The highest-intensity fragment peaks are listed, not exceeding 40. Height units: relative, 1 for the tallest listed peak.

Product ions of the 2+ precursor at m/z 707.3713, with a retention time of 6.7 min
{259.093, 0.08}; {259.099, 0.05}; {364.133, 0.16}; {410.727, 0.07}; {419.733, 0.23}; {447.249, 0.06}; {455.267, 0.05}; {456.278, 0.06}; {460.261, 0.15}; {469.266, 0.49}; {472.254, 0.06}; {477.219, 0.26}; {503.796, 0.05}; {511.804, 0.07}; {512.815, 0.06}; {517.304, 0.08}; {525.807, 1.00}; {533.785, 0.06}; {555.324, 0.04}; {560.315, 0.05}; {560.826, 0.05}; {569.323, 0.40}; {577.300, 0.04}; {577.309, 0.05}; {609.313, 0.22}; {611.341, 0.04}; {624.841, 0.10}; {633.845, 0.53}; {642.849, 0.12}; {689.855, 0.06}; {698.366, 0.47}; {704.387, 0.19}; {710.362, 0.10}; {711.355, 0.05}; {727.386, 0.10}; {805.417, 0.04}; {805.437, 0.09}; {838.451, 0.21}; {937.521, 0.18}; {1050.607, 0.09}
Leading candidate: SREVHTKVISEE [very strong, 99%]
Modified residues: none
Elemental formula: C59H100N18O22
Matched intensity: 83%
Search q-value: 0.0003
Observed mass: 1412.728 Da
Explained peaks: 259.093: y2-H2O, 364.133: y3, 410.727: b7-H2O++, 419.733: b7++, 460.261: b8-H2O++, 469.266: b8++, 472.254: b4, 477.219: y4, 525.807: b9++, 560.315: b10-H2O++, 569.323: b10++, 577.300: y10-NH3++, 609.313: b5, 624.841: b11-H2O++, 633.845: b11++, 698.366: parent-H2O++, 704.387: y6, 710.362: b6, 805.437: y7, 838.451: b7, 937.521: b8, 1050.607: b9

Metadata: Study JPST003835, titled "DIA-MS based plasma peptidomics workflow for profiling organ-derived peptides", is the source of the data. The sample analysed here came from Mus musculus. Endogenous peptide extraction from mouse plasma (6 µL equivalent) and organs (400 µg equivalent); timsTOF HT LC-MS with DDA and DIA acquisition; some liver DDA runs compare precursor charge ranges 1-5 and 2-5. Experimental condition: material: muscle; extract: endogenous peptide extract. No protease digestion was performed before the peptides were measured. The experiment used timsTOF HT as its mass spectrometer.